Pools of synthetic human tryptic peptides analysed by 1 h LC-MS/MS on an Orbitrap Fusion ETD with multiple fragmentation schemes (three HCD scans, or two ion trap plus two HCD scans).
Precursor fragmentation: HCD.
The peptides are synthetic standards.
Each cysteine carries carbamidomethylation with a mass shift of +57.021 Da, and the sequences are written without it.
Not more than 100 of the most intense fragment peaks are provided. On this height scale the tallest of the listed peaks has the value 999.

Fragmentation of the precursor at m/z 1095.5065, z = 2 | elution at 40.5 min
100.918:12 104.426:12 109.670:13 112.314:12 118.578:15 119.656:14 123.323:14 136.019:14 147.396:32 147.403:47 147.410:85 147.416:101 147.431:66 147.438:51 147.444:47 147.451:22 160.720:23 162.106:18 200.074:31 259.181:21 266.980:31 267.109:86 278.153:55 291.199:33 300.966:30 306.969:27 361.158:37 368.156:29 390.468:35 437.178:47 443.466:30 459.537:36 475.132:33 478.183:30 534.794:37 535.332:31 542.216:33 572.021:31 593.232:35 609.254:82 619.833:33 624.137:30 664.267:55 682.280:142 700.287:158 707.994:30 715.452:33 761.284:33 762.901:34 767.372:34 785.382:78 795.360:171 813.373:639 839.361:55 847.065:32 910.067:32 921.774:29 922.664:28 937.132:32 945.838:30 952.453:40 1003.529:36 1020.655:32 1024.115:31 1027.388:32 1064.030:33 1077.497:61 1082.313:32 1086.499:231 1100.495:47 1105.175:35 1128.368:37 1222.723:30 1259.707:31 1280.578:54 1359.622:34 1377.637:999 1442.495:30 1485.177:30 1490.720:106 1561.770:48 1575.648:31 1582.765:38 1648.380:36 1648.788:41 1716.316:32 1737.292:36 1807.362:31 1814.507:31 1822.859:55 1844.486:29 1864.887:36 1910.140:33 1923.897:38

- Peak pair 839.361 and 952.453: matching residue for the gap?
  The step is 113.092; leucine or isoleucine (L/I) has residue mass 113.084 and matches it.

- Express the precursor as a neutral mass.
  By the relation M = (m/z − 1.00728) × 2, M is 2188.998 Da.

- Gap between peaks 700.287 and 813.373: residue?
  A gap of 113.086 fits leucine or isoleucine (L/I), residue mass 113.084.

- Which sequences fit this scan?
  EHTSSSAIPGGVDIMVSEDMK (confident)

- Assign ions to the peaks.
  1377.64 = y13, 813.37 = b8, 1086.50 = precursor-H2O 2+, 795.36 = b8-H2O, 700.29 = b7, 682.28 = b7-H2O, 1490.72 = y14, 267.11 = b2, 609.25 = y5, 785.38 = a8, 839.36 = y7, 1822.86 = y18, 278.15 = y2, 1280.58 = y12, 1561.77 = y15, 437.18 = b4-H2O, 1648.79 = y16, 952.45 = y8, 1923.90 = y19, 1359.62 = y13-H2O, 542.22 = b5, 368.16 = b3

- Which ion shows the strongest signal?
  The signal at m/z 1377.637 is annotated y13: the last 13 residues (PGGVDIMVSEDMK), charge 1+.

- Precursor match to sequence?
  By calculation the m/z is 1095.5063, which means an error of +0.2 ppm.

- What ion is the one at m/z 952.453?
  Ion y8 is the peak at m/z 952.453: the last 8 residues (IMVSEDMK), charge 1+.

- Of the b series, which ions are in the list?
  b2, b3, b5, b7 and b8.